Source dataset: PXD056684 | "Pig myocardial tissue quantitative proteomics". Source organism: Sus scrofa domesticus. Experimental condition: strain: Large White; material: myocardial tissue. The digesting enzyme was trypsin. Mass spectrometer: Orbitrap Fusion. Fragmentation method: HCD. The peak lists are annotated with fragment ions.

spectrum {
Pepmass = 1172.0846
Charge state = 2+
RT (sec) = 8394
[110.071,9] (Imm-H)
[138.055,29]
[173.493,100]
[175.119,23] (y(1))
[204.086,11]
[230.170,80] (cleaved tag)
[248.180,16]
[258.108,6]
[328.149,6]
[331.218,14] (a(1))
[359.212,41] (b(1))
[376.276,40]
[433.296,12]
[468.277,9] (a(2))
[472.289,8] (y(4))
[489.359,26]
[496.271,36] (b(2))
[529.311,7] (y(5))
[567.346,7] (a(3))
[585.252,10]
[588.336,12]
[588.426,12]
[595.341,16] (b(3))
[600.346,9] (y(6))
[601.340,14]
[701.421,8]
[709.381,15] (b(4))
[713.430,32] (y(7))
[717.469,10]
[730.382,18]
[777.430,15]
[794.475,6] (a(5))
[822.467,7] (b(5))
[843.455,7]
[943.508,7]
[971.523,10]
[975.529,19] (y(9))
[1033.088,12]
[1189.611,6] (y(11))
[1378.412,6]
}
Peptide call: [TMT6plex]-EHVNLGC[Carbamidomethyl]DVDFDIAGPSIR
Conf.: 99%
Also possible: none
Chemical formula: C98[13C]4H160N27[15N]O33S
Mass error: +0.8 ppm
Cleavages seen: 12 of 18
Precursor neutral mass: 2342.155 Da
Order taken from the database: G6-D8, V9-D10, F11-D12, P16-I18